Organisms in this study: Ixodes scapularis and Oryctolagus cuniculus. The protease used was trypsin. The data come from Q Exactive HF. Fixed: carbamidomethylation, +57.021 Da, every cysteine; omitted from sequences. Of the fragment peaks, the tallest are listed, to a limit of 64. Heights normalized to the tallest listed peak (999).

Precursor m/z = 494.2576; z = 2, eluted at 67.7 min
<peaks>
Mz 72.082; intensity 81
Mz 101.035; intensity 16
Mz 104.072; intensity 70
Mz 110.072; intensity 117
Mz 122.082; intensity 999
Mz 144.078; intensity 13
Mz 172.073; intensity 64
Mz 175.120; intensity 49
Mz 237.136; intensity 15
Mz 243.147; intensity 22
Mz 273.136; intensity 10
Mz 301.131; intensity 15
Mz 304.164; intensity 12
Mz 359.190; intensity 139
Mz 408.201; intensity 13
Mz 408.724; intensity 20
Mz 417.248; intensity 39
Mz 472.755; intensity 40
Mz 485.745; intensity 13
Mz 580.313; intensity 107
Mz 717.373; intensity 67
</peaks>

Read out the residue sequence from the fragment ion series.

The precursor is at m/z 494.2576, its charge is 2+, and its neutral mass is 986.501 Da.

y fragments, read from the C-terminus, starting with one water and one proton (19.018):
y1 175.120: +156.102 = R
y2 304.164: +129.044 = E
y3 417.248: +113.084 = L/I
y4 580.313: +163.065 = Y
y5 717.373: +137.060 = H
MH+ exceeds the last y ion by 270.13, corresponding to perhaps N + R (order unknown)

b-ion ladder, read starting at the N-terminus, from a single proton (1.007):
b1 101.035: +100.028 = G with the terminal +43.01
b2 172.073: +71.038 = A
b4 408.201: +236.128 = perhaps H + V (order unknown)

Given the precursor mass, the b ion at 172.073 and the y ion at 717.373 break bonds that are 99.07 apart: V

Match: [Carbamyl]-GAVHYLER, calculated mass 986.493 Da. The masses do not tell L from I, so that choice is not read from the ladders.

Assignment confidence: highly likely
Fragment ions: 175.120 -> y_1, 304.164 -> y_2, 417.248 -> y_3, 580.313 -> y_4, 717.373 -> y_5, 359.190 -> y_5 2+, 408.724 -> y_6 2+, 101.035 -> b_1, 172.073 -> b_2, 408.201 -> b_4, 144.078 -> a_2, 243.147 -> a_3, 485.745 -> p-NH3 2+, 237.136 -> internal-VH, 273.136 -> internal-HY-CO, 301.131 -> internal-HY, 72.082 -> imm V, 110.072 -> imm H